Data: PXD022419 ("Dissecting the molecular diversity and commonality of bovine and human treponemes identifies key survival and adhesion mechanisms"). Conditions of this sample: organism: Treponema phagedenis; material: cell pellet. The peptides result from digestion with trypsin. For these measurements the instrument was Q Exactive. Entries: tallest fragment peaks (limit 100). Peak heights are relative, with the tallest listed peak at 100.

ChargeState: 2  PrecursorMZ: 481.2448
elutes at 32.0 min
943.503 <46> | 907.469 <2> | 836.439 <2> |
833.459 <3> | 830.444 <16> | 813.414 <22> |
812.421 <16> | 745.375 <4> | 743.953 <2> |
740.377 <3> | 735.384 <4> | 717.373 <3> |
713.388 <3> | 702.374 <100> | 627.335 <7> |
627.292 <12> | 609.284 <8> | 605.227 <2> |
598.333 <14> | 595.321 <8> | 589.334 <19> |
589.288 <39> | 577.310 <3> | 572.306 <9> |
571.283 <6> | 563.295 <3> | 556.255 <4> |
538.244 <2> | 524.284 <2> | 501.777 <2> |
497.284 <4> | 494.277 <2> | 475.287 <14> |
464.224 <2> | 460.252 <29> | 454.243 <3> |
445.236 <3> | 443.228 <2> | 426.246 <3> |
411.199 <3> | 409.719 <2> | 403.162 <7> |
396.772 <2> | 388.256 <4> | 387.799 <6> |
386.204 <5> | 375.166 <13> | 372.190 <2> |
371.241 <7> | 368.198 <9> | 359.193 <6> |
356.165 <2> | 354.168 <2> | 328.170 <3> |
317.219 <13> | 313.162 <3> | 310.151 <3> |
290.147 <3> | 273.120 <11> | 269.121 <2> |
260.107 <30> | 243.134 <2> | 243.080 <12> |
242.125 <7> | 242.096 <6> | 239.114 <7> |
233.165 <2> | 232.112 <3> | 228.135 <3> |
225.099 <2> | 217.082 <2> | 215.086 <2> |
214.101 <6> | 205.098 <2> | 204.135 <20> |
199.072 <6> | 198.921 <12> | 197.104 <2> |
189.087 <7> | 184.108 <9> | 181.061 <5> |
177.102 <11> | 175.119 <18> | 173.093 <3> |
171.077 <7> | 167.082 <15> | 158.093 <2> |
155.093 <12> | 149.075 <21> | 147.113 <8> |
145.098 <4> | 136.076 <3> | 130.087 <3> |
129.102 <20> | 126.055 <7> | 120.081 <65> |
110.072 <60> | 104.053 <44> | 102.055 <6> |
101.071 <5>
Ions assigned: 175.119 = y1; 290.147 = y2; 460.252 = y4; 589.288 = y5; 702.374 = y6; 830.444 = y7; 260.107 = b2; 158.093 = y1-NH3; 273.120 = y2-NH3; 372.190 = y3-NH3; 443.228 = y4-NH3; 571.283 = y5-H2O; 812.421 = y7-H2O; 813.414 = y7-NH3; 242.096 = b2-H2O; 243.080 = b2-NH3; 356.165 = b3-NH3; 232.112 = a2; 101.071 = imm(Q); 102.055 = imm(E); 104.053 = imm(M)
Proposed sequence: MQIEAVDR (0.99)
Modified residues: none | Elemental formula: C39H68N12O14S | Intensity explained: 38% | Cleavages seen: 6 of 7 | Source protein: Uncharacterized protein (FUT82_15895, A0A0B7H2Z3)
Probable second peptide in the scan: QMINSALGK (2+, m/z 481.26): 147.113 = y1; 204.135 = y2; 317.219 = y3; 388.256 = y4; 475.287 = y5; 589.334 = y6; 833.459 = y8